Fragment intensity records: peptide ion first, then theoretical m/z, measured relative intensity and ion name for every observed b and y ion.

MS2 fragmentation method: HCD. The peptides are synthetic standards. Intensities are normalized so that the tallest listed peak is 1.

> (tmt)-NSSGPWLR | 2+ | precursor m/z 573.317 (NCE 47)
175.119 / 1.00 "y1"
288.203 / 0.03 "y2"
344.213 / 0.09 "b1"
431.245 / 0.06 "b2"
518.277 / 0.08 "b3"
571.335 / 0.02 "y4"
575.299 / 0.37 "b4"
628.357 / 0.02 "y5"
672.351 / 0.02 "b5"
715.389 / 0.01 "y6"
802.421 / 0.02 "y7"
858.431 / 0.03 "b6"

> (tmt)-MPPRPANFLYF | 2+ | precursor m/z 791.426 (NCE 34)
166.086 / 0.05 "y1"
329.150 / 0.21 "y2"
361.211 / 0.97 "b1"
458.263 / 0.03 "b2"
497.279 / 0.08 "b7++"
562.798 / 0.09 "y9++"
570.813 / 0.23 "b8++"
611.324 / 0.05 "y10++"
627.355 / 0.63 "b9++"
708.887 / 0.65 "b10++"
711.417 / 0.03 "b4"
871.435 / 0.04 "y7"
993.550 / 0.02 "b7"
1027.536 / 0.03 "y8"
1124.589 / 0.08 "y9"
1140.619 / 0.05 "b8"
1221.641 / 1.00 "y10"
1253.703 / 0.13 "b9"

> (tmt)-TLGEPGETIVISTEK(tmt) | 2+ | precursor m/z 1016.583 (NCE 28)
331.218 / 0.20 "b1"
376.276 / 0.26 "y1"
444.302 / 0.22 "b2"
501.323 / 0.11 "b3"
505.318 / 0.09 "y2"
606.366 / 0.10 "y3"
630.366 / 1.00 "b4"
693.398 / 0.29 "y4"
701.903 / 0.06 "y11++"
727.419 / 0.03 "b5"
784.440 / 0.03 "b6"
806.482 / 0.16 "y5"
851.477 / 0.01 "y14++"
905.551 / 0.13 "y6"
913.483 / 0.11 "b7"
1014.531 / 0.06 "b8"
1018.635 / 0.05 "y7"
1119.682 / 0.07 "y8"
1127.615 / 0.06 "b9"
1226.683 / 0.06 "b10"
1248.725 / 0.01 "y9"
1339.767 / 0.06 "b11"
1402.799 / 0.28 "y11"
1426.799 / 0.01 "b12"
1588.863 / 0.04 "y13"
1656.889 / 0.01 "b14"
1701.947 / 0.01 "y14"

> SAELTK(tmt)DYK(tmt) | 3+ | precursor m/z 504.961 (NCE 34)
159.076 / 0.31 "b2"
288.119 / 0.29 "b3"
376.276 / 0.33 "y1"
401.203 / 0.04 "b4"
506.316 / 0.43 "y4++"
539.339 / 0.26 "y2"
556.839 / 1.00 "y5++"
613.381 / 0.55 "y6++"
654.366 / 0.35 "y3"
677.903 / 0.36 "y7++"
713.421 / 0.02 "y8++"

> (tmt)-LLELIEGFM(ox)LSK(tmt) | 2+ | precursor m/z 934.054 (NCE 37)
343.254 / 0.87 "b1"
376.276 / 0.44 "y1"
456.338 / 0.46 "b2"
463.308 / 0.41 "y2"
576.392 / 0.23 "y3"
585.381 / 1.00 "b3"
698.465 / 0.86 "b4"
723.427 / 0.05 "y4"
811.549 / 0.53 "b5"
927.517 / 0.12 "y6"
940.592 / 0.40 "b6"
997.613 / 0.22 "b7"
1056.560 / 0.11 "y7"
1144.682 / 0.16 "b8"
1169.644 / 0.08 "y8"
1524.854 / 0.05 "y11"

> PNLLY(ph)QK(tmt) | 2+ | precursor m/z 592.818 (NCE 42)
212.103 / 1.00 "b2"
325.187 / 0.30 "b3"
376.276 / 0.44 "y1"
430.728 / 0.02 "y4++"
438.271 / 0.02 "b4"
504.334 / 0.31 "y2"
747.364 / 0.34 "y3"
860.448 / 0.15 "y4"
973.532 / 0.06 "y5"

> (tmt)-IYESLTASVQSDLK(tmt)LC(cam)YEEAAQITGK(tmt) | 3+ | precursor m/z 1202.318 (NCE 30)
343.254 / 0.50 "b1"
433.297 / 0.50 "y2"
534.345 / 0.50 "y3"
997.564 / 0.50 "b14++"
1041.587 / 1.00 "y14++"
1054.106 / 0.50 "b15++"

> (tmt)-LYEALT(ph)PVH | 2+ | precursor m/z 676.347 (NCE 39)
156.077 / 1.00 "y1"
255.145 / 0.04 "y2"
343.254 / 0.15 "b1"
352.198 / 0.15 "y3"
506.318 / 0.10 "b2"
635.360 / 0.29 "b3"
706.397 / 0.39 "b4"
819.481 / 0.12 "b5"

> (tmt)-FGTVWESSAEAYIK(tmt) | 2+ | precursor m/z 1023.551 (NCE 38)
376.276 / 1.00 "y1"
377.239 / 0.31 "b1"
434.260 / 0.28 "b2"
489.360 / 0.52 "y2"
535.308 / 0.83 "b3"
634.376 / 0.68 "b4"
652.423 / 0.36 "y3"
723.460 / 0.30 "y4"
820.456 / 0.26 "b5"
852.503 / 0.14 "y5"
923.540 / 0.12 "y6"
949.498 / 0.33 "b6"
1010.572 / 0.11 "y7"
1036.530 / 0.13 "b7"
1097.604 / 0.23 "y8"
1123.562 / 0.12 "b8"
1194.599 / 0.11 "b9"
1226.647 / 0.15 "y9"
1323.642 / 0.22 "b10"
1394.679 / 0.19 "b11"
1412.726 / 0.16 "y10"
1511.794 / 0.05 "y11"
1557.742 / 0.08 "b12"
1670.826 / 0.04 "b13"